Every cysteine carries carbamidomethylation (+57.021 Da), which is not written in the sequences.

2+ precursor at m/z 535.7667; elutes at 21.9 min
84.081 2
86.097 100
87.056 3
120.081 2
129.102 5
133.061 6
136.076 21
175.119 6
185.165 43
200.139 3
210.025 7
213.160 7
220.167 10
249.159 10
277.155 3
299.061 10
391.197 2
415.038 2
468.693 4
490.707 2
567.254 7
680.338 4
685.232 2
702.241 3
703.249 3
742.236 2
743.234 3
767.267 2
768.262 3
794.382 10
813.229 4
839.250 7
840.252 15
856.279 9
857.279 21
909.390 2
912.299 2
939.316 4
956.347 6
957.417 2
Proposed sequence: LYNIYNDR, 95%
Monoisotopic mass: 1069.5193 Da
Precursor error: -0.4 ppm
Cleavages seen: 4 of 7
Protein match: HECT-type E3 ubiquitin transferase (PF3D7_0826100, Q8IB94)
Location: 1878-1885
Observed mass: 1069.519 Da
Order taken from the database: L1-Y2, Y5-D7
Fragment assignments: 175.119 is y_1; 567.254 is y_4; 680.338 is y_5; 794.382 is y_6; 277.155 is b_2; 391.197 is b_3; 249.159 is a_2; 86.097 is L/I immonium; 87.056 is N immonium; 136.076 is Y immonium

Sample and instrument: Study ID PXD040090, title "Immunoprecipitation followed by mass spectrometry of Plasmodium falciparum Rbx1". Species sampled: Plasmodium falciparum 3D7. Experimental condition: treatment: Myc-Trap immunoprecipitation; extract: anti-Myc immunoprecipitate eluate. The proteins were cleaved with trypsin. The peptide ions were fragmented by HCD; the mass spectrometer was Q Exactive HF.